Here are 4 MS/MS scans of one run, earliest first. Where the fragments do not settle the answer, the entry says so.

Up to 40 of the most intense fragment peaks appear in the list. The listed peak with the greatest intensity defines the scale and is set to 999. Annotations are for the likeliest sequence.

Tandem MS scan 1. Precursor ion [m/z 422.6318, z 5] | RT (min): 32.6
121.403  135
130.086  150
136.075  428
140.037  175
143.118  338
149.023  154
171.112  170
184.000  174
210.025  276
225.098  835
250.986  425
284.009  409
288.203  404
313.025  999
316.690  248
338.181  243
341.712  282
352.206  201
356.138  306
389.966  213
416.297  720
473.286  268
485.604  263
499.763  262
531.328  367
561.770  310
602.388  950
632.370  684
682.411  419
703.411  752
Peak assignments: y6 (703.411), y3 (416.297), y5 (632.370), y4 (531.328), int SHM (356.138), y5 2+ (316.690), b3 (338.181), y6 2+ (352.206), y1-NH3 (130.086)
Candidate peptides: {"ISHMPSRPELSAVATDLRK at M+1": "highly likely"}
Share of listed intensity explained: 32%
Source protein: Rho-related GTP-binding protein RhoE (RND3, P61587)
Precursor neutral mass: 2108.123 Da (M+1 peak)

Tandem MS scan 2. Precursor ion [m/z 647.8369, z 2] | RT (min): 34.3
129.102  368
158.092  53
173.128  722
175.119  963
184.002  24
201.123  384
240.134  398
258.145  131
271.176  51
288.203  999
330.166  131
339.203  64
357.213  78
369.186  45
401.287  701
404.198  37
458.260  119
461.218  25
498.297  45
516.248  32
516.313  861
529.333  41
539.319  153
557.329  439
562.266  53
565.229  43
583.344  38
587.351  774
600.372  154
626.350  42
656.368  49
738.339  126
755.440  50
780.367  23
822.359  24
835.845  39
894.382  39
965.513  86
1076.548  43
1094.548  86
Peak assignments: y2 (288.203), y1 (175.119), y4 (516.313), y5 (587.351), a2 (173.128), y3 (401.287), b5 (557.329), int EK-H2O (240.134), b2 (201.123), b5-H2O (539.319), int EK (258.145), b3 (330.166), y6 (738.339), b4 (458.260), y9 (1094.548), y8 (965.513), int EKV (357.213), int EKV-H2O (339.203), y1-NH3 (158.092), y2-NH3 (271.176), y9-H2O (1076.548), a5 (529.333), b8 (894.382)
Candidate peptides: {"SLEKVC[Trioxidation]ADLIR": "highly likely"}
Share of listed intensity explained: 87%
Source protein: Small ribosomal subunit protein uS10 (RPS20, P60866)
Precursor neutral mass: 1293.659 Da

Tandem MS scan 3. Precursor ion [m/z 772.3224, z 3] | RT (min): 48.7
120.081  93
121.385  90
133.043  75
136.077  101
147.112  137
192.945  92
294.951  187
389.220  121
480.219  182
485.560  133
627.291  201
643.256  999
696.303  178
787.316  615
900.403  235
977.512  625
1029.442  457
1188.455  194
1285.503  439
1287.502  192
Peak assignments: y6 (787.316), y8 (1029.442), b11 (1285.503), immonium Y (136.077), immonium F (120.081), immonium C(cam) (133.043)
Candidate peptides: {"LSDLPSC[Carbamidomethyl]YM[Oxidation]SDIEFEFTED at M+1": "about even"}
Precursor neutral mass: 2313.945 Da (M+1 peak)

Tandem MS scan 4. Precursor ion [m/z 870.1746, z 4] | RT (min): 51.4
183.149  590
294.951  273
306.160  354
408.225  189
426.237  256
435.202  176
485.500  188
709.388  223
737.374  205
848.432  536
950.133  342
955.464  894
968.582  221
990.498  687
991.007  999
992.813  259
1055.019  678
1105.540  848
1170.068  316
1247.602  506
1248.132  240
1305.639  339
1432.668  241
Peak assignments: y16 2+ isotope (991.007), y25 3+ (955.464), y18 2+ (1105.540), y16 2+ (990.498), y17 2+ (1055.019), y2 (306.160), int PLSQ (426.237), y3 (435.202)
Candidate peptides: {"STPLSQPSAN[Deamidated]GVQTEGLDYDRLKQDILDEMR": "about even", "STPLSQPSANGVQ[Deamidated]TEGLDYDRLKQDILDEMR": "less likely"}
The peaks do not settle the modification site.
Precursor neutral mass: 3476.669 Da

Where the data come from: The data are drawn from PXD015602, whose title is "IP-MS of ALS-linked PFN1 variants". Sample origin: Homo sapiens. Conditions of this sample: extract: immunoprecipitation of PFN1; genotype: wild-type PFN1. The protease used was trypsin. Data were collected with HCD fragmentation on Q Exactive.